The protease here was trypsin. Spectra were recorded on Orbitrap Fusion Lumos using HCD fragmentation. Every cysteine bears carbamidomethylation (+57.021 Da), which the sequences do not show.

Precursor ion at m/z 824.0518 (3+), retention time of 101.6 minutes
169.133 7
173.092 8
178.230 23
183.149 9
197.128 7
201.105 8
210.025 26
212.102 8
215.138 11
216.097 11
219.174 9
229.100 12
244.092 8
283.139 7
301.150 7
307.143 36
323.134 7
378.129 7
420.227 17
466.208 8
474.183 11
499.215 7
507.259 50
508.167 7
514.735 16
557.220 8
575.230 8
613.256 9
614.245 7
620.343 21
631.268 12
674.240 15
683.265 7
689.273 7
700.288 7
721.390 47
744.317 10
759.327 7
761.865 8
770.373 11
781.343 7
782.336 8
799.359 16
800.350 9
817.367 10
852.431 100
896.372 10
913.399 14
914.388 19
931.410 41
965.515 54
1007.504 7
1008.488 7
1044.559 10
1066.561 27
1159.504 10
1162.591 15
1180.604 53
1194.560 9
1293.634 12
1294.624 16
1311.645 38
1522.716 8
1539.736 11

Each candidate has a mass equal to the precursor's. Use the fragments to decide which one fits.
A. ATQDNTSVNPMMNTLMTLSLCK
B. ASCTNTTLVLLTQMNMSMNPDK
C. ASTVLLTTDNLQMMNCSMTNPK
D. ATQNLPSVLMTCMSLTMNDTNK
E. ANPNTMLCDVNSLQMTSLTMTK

The answer is ATQDNTSVNPMMNTLMTLSLCK, option A. Per candidate, the matched b and y ions number 18 for A, 2 for B, 0 for C, 2 for D and 1 for E.

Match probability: 0.99
Annotated peaks: 307.143 y2, 420.227 y3, 507.259 y4, 620.343 y5, 721.390 y6, 852.431 y7, 965.515 y8, 1066.561 y9, 1180.604 y10, 1311.645 y11, 1539.736 y13, 770.373 y13++, 173.092 b2, 301.150 b3, 631.268 b6, 817.367 b8, 931.410 b9, 1159.504 b11, 1162.591 y10-H2O, 1293.634 y11-H2O, 1294.624 y11-NH3, 1522.716 y13-NH3, 761.865 y13-NH3++, 283.139 b3-H2O, 613.256 b6-H2O, 614.245 b6-NH3, 700.288 b7-H2O, 799.359 b8-H2O, 913.399 b9-H2O, 914.388 b9-NH3, 197.128 TL-H2O internal, 201.105 PM-CO internal, 212.102 NP internal, 215.138 TL internal, 216.097 NT internal, 229.100 PM internal, 244.092 QD internal, 474.183 NPMM internal, 575.230 PMMNT internal